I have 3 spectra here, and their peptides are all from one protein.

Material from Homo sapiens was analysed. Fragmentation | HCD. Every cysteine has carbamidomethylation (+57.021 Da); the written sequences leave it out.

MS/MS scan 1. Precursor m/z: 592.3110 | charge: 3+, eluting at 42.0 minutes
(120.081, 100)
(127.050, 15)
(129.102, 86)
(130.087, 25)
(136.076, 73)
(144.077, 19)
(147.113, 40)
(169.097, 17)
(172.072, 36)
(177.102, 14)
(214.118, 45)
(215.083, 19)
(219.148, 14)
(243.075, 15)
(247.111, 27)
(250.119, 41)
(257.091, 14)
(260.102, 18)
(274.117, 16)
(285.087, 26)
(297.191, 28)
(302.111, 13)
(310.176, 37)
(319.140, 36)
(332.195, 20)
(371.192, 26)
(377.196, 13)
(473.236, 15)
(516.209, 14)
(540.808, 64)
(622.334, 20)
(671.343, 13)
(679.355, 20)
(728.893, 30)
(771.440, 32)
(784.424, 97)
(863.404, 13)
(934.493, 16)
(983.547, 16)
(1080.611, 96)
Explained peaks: 147.113 y1 +K; 310.176 y2 +Y; 473.236 y3 +Y; 784.424 y6 +PTL; 983.547 y8 +AK; 1080.611 y9 +P; 540.808 y9^2+; 622.334 y10^2+ +Y; 679.355 y11^2+ +N; 728.893 y12^2+ +V; 172.072 b2 +NG; 319.140 b3 +F; 863.404 b8; 129.102 y1-H2O; 130.087 y1-NH3; 302.111 b3-NH3; 144.077 a2; 169.097 internal-PA; 214.118 internal-VN; 297.191 internal-PAK; 120.081 immonium F; 136.076 immonium Y
Sequence: NGFVNYPAKPTLYYK, probability 0.99

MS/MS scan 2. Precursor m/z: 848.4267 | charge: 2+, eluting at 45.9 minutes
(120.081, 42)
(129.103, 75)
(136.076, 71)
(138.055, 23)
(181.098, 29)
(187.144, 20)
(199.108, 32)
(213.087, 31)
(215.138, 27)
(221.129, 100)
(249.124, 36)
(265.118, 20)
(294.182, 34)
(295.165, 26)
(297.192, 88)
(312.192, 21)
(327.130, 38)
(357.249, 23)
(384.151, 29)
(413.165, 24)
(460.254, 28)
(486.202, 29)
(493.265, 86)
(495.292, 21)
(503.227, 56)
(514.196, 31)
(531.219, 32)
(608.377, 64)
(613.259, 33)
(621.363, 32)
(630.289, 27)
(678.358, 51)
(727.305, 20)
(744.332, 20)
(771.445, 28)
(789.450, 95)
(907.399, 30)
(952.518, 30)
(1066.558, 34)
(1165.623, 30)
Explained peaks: 295.165 y2 +LY; 493.265 y4 +PT; 621.363 y5 +K; 789.450 y7 +PA; 952.518 y8 +Y; 1066.558 y9 +N; 1165.623 y10 +V; 213.087 b2 +PD; 327.130 b3 +N; 384.151 b4 +G; 531.219 b5 +F; 630.289 b6 +V; 744.332 b7 +N; 907.399 b8 +Y; 771.445 y7-H2O; 514.196 b5-NH3; 613.259 b6-NH3; 727.305 b7-NH3; 503.227 a5; 181.098 internal-PT-H2O; 187.144 internal-TL-CO; 199.108 internal-PT; 215.138 internal-TL; 294.182 internal-PTL-H2O; 297.192 internal-PAK; 312.192 internal-PTL; 460.254 internal-YPAK; 495.292 internal-PAKPT; 608.377 internal-PAKPTL; 120.081 immonium F; 136.076 immonium Y
Sequence: PDNGFVNYPAKPTLY, probability 0.99

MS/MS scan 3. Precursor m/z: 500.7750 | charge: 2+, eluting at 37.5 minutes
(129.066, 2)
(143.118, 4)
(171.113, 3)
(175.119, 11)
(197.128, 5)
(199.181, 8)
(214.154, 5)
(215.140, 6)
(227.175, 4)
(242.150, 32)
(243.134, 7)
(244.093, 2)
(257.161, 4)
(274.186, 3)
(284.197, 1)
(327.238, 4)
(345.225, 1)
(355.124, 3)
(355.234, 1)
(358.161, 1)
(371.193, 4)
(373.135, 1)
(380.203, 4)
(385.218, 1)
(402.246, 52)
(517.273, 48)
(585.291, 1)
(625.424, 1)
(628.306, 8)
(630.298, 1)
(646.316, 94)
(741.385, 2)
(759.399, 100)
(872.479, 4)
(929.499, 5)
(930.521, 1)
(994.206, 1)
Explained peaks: 175.119 y1 +R; 274.186 y2 +V; 345.225 y3 +A; 402.246 y4 +G; 517.273 y5 +N[Deamidated]; 646.316 y6 +E; 759.399 y7 +L; 380.203 y7^2+; 872.479 y8 +I; 929.499 y9 +G; 129.066 b2 +AG; 242.150 b3 +I; 355.234 b4 +L; 257.161 y2-NH3; 385.218 y4-NH3; 628.306 y6-H2O; 741.385 y7-H2O; 214.154 a3; 327.238 a4; 143.118 internal-GI-CO; 171.113 internal-GI; 199.181 internal-IL-CO; 215.140 internal-LE-CO; 227.175 internal-IL; 243.134 internal-LE; 244.093 internal-N[Deamidated]GA; 284.197 internal-GIL; 358.161 internal-LEN[Deamidated]; 373.135 internal-EN[Deamidated]GA
Sequence: AGILEN[Deamidated]GAVR, probability 0.99

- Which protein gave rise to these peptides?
  Beta-2-glycoprotein 1 (APOH, P02749).

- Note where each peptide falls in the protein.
  AGILENGAVR (87-96), PDNGFVNYPAKPTLY (211-225), NGFVNYPAKPTLYYK (213-227).

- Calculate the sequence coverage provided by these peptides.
  The coverage comes to 27 of 345 residues, or 8%.